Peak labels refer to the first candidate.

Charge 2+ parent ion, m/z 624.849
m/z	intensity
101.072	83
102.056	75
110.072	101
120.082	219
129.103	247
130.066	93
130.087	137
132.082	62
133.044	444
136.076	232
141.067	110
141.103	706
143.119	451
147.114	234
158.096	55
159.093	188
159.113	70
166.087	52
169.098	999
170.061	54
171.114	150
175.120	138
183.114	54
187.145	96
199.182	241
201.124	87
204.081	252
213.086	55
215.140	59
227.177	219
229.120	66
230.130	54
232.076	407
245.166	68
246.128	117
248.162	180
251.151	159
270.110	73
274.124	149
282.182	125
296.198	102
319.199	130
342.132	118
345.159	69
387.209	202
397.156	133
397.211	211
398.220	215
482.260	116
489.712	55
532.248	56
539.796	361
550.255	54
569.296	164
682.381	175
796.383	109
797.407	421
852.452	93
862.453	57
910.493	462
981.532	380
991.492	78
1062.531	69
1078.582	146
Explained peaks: y1-18 (129.10) | y1-17 (130.09) | immonium Y (136.08) | a2 (143.12) | y1 (147.11) | b2 (171.11) | y2 (248.16) | PAI internal (282.18) | y3 (319.20) | PAID internal (397.21) | y4 (482.26) | y10(2+) (539.80) | y5 (569.30) | y6 (682.38) | y7 (797.41) | y8 (910.49) | y9 (981.53) | y10 (1078.58)
Match: AVPAIDLSYATK
Confidence: very strong
Calculated monoisotopic mass: 1247.6762 Da; Matched intensity: 38%; Bond coverage: 10 of 11; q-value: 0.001; Protein's organism: Candida albicans; Precursor neutral mass: 1247.683 Da; Peptide ends: one end was not made by the enzyme; Order not shown by the fragments: A1-V2

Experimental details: The sample comes from Candida albicans. Recorded for this sample: material: isolated mitochondria; extract: FASP trypsin digest. Proteolysis was carried out with trypsin. Acquisition details: instrument LTQ Orbitrap Elite, fragmentation HCD.